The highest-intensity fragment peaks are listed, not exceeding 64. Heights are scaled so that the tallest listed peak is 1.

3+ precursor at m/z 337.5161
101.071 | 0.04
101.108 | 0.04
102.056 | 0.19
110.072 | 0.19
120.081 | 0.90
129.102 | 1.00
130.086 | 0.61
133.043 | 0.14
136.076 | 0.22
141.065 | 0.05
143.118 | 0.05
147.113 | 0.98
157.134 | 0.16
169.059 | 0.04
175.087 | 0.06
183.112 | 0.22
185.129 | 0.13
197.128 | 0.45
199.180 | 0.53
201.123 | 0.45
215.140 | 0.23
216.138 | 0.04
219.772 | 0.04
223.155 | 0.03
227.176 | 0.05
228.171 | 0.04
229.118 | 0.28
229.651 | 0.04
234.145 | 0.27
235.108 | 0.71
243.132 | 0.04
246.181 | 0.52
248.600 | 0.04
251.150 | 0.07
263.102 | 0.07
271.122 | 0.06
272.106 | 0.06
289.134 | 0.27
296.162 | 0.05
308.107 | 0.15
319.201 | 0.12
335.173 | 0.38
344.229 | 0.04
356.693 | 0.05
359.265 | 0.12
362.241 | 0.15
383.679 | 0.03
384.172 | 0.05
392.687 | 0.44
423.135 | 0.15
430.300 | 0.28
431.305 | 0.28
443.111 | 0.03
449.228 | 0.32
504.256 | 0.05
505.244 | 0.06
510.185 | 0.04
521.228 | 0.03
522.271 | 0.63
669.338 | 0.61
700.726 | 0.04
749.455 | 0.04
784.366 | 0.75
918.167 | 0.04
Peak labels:
147.11,y1+ +K
234.15,y2+ +S
362.24,y3+ +K
522.27,y4+ +C(cam)
669.34,y5+ +F
335.17,y5++
784.37,y6+ +D
392.69,y6++
449.23,y7++ +L
227.18,b2+ +LL
129.10,y1-H2O+
130.09,y1-NH3+
344.23,y3-H2O+
504.26,y4-H2O+
505.24,y4-NH3+
383.68,y6-H2O++
384.17,y6-NH3++
199.18,a2+
201.12,int LD-CO
229.12,int LD
235.11,int DF-CO
263.10,int DF
289.13,int C(cam)K
308.11,int FC(cam)
423.14,int DFC(cam)
101.11,imm K
120.08,imm F
133.04,imm C(cam)
Candidate: LLDFC(cam)KSK
Confidence: very strong, 99%
Theoretical neutral mass: 1009.5267 Da | Mass error: -0.2 ppm | Intensity explained: 71% | Measured neutral mass: 1009.526 Da | Order taken from the database: none

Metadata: Origin (species): Homo sapiens. Experimental condition: method: Q Exactive, LC-MS/MS. Protease: trypsin. Peptides were fragmented with HCD.